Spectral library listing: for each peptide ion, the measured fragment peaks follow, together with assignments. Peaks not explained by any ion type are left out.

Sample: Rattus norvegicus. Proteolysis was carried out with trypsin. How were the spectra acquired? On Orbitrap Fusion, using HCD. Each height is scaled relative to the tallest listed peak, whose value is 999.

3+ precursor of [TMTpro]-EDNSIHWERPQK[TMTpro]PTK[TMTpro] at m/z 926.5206
305.214 999 tag ion
406.262 250 a1
434.257 407 b1
451.320 667 y1
549.284 887 b2
649.420 699 y3
653.918 228 y6^2
658.421 156 int(PQK[TMTpro])
663.326 228 b3
731.970 255 y7^2
736.365 167 b9^2
750.358 438 b4
835.448 218 a5
845.430 188 b5-18
863.442 527 b5
920.846 324 precursor-17^3
958.061 270 y10^2
958.560 389 y10^2 iso1
1000.500 291 b6
1065.072 190 b12^2
1106.617 156 y13-17^2
1306.827 347 y6
1315.620 151 b8
Assignment confidence: confident

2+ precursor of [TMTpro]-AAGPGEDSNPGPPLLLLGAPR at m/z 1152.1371
175.119 422 y1
212.103 109 int(GPG)
226.119 208 int(AGP)
255.145 226 y2-17
272.172 264 y2
305.214 931 tag ion
348.256 387 a1
376.251 999 b1
400.230 200 y4
447.288 590 b2
462.270 123 int(PGPPL)
504.309 456 b3
513.314 186 y5
626.397 266 y6
787.424 149 b6
902.452 267 b7
1046.672 253 y10
1103.525 291 b9
1103.689 174 y11
1143.632 107 precursor-17^2
1200.743 751 y12
1257.596 131 b11
1401.819 450 y14
1799.968 107 y18
Assignment confidence: confident

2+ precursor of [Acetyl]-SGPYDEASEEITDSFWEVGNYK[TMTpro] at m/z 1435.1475
155.081 123 int(GP)
159.092 82 imm W
217.082 60 int(SE)
233.128 236 int(PY-28)
245.077 98 int(DE)
259.092 54 int(EE)
261.123 98 int(PY)
266.113 77 b3-18
284.124 216 b3
305.214 278 tag ion
316.114 103 int(DEA)
316.129 61 int(WE)
318.145 150 int(GPY)
346.124 144 int(SEE)
376.150 492 int(PYD)
417.161 90 int(EASE)
419.192 180 a4
429.177 134 b4-18
433.172 671 int(GPYD)
447.187 189 b4
451.320 901 y1
505.193 219 int(PYDE)
534.219 55 a5
544.203 744 b5-18
562.214 527 b5
576.230 97 int(PYDEA)
614.383 411 y2
673.246 261 b6-18
691.256 387 b6
728.426 260 y3
744.283 140 b7-18
762.293 273 b7
768.421 77 y4-17
785.447 999 y4
831.314 87 b8-18
849.325 70 b8
884.515 539 y5
960.357 74 b9-18
978.370 78 b9
995.548 62 y6-18
1013.557 217 y6
1199.635 178 y7
Assignment confidence: confident

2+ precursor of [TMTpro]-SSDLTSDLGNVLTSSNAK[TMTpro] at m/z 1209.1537
305.214 391 tag ion
364.251 60 a1
392.246 285 b1
451.319 766 y1
479.277 117 b2
522.356 389 y2
594.305 999 b3
636.399 265 y3
679.393 52 a4
707.389 382 b4
723.431 285 y4
780.442 43 a5
808.436 265 b5
810.463 467 y5
877.458 63 b6-18
895.469 108 b6
911.511 422 y6
992.483 82 b7-18
1010.495 707 b7
1024.595 339 y7
1123.578 179 b8
1123.662 110 y8
1180.601 165 b9
1200.149 53 precursor-18^2
1200.644 107 precursor-17^2
1237.705 41 y9
1266.653 42 a10
1294.643 295 b10
1294.729 104 y10
1365.720 52 a11
1393.711 174 b11
1407.810 71 y11
1506.793 93 b12
1607.844 47 b13
1609.871 41 y13
1823.994 43 y15
Assignment confidence: confident

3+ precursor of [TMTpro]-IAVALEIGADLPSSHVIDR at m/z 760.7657
175.119 251 y1
185.128 65 int(AL)
215.139 75 int(LE-28)
242.150 78 int(AVA)
243.134 125 int(LE)
244.093 84 int(GAD)
305.214 231 tag ion
357.177 102 int(IGAD)
371.192 159 int(EIGA)
390.303 69 a1
403.229 60 y3
418.298 334 b1
455.740 207 y8^2
489.335 255 b2
502.298 127 y4
512.283 68 y9^2
588.403 539 b3
659.440 999 b4
726.388 74 y6
772.524 279 b5
813.421 69 y7
901.567 490 b6
910.472 719 y8
1014.648 58 b7
1023.555 244 y9
1138.581 83 y10
1209.620 82 y11
1257.738 75 b10
1266.641 230 y12
Assignment confidence: confident